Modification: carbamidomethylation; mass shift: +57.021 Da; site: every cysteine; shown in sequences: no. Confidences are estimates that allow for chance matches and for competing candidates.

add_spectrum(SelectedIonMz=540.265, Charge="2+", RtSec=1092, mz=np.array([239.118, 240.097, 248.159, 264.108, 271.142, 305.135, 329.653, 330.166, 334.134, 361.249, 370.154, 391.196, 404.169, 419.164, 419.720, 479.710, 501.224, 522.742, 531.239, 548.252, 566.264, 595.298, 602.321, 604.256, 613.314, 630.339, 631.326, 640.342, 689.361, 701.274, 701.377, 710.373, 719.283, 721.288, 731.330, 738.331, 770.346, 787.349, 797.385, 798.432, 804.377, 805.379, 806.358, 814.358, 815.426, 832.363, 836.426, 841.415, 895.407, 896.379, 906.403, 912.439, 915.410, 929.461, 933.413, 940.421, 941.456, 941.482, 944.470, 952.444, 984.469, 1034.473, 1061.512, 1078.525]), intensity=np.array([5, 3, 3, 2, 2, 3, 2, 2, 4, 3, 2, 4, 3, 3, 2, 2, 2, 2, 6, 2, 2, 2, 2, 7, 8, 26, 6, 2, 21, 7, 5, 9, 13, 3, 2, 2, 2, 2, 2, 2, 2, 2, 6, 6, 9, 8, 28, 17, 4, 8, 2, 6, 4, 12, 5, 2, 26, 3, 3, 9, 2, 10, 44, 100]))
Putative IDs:
  HTMAYDLTK: 99%
Monoisotopic mass: 1078.5117 Da | Backbone bonds with an ion: 6 of 8 | Neutral mass: 1078.515 Da | Residues the ladder does not order: H1-T2, A4-Y5
Fragment ions: 248.16 (y2+); 361.25 (y3+); 710.37 (y6+); 841.42 (y7+); 239.12 (b2+); 370.15 (b3+); 604.26 (b5+); 719.28 (b6+); 832.36 (b7+); 933.41 (b8+); 701.27 (b6-H2O+); 814.36 (b7-H2O+); 915.41 (b8-H2O+); 804.38 (a7+)

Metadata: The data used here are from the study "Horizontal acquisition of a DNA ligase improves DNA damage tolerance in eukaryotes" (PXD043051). Source species: Adineta vaga. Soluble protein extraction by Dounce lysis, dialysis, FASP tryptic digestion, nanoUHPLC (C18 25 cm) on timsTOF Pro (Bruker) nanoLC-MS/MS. Recorded for this sample: material: whole animal soluble protein extract. The peptides result from digestion with trypsin. Instrument | timsTOF Pro.